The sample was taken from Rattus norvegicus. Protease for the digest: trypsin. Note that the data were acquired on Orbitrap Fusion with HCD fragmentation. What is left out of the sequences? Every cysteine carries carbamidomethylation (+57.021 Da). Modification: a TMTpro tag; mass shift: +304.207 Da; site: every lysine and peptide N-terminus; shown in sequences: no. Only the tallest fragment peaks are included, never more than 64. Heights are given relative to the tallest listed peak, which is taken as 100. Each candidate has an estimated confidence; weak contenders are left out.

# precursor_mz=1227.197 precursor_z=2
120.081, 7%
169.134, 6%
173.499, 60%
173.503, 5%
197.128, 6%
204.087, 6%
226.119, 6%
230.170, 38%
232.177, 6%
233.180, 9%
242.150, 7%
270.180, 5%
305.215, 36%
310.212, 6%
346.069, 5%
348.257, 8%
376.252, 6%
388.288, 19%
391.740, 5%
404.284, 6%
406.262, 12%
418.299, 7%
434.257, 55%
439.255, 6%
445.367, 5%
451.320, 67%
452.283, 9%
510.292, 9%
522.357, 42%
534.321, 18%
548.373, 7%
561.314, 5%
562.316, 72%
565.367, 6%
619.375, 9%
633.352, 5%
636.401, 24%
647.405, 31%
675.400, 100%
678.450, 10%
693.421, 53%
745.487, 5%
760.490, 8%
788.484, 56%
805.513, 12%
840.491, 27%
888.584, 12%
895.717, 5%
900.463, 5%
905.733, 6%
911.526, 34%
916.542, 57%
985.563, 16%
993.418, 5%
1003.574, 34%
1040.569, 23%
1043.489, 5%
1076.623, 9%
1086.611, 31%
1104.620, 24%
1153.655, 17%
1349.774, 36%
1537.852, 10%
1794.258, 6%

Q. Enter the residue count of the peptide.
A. A total of 17 residues.

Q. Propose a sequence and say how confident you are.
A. EQLLQSTPVLEAFGNAK - 0.99

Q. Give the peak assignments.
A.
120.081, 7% immonium F
169.134, 6% internal PV-28
173.499, 60% ?
173.503, 5% ?
197.128, 6% internal PV
204.087, 6% ?
226.119, 6% ?
230.170, 38% ?
232.177, 6% ?
233.180, 9% ?
242.150, 7% internal QL
270.180, 5% ?
305.215, 36% intact tag
310.212, 6% internal PVL
346.069, 5% ?
348.257, 8% ?
376.252, 6% ?
388.288, 19% ?
391.740, 5% ?
404.284, 6% ?
406.262, 12% a1
418.299, 7% ?
434.257, 55% b1
439.255, 6% internal PVLE
445.367, 5% ?
451.320, 67% y1
452.283, 9% ?
510.292, 9% internal PVLEA
522.357, 42% y2
534.321, 18% a2
548.373, 7% ?
561.314, 5% ?
562.316, 72% b2
565.367, 6% ?
619.375, 9% y3-17
633.352, 5% ?
636.401, 24% y3
647.405, 31% a3
675.400, 100% b3
678.450, 10% ?
693.421, 53% y4
745.487, 5% ?
760.490, 8% a4
788.484, 56% b4
805.513, 12% ?
840.491, 27% y5
888.584, 12% ?
895.717, 5% ?
900.463, 5% ?
905.733, 6% ?
911.526, 34% y6
916.542, 57% b5
985.563, 16% b6-18
993.418, 5% ?
1003.574, 34% b6
1040.569, 23% y7
1043.489, 5% ?
1076.623, 9% a7
1086.611, 31% b7-18
1104.620, 24% b7
1153.655, 17% y8
1349.774, 36% y10
1537.852, 10% y12
1794.258, 6% ?

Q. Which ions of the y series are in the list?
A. y1, y2, y3, y4, y5, y6, y7, y8, y10 and y12.

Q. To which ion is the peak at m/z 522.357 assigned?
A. m/z 522.357 corresponds to y2, i.e. the last 2 residues (AK), charge 1+.

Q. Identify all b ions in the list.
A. b1, b2, b3, b4, b5, b6 and b7.

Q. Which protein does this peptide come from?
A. Unconventional myosin-Ib (Myo1b, Q05096), residues 140 to 156.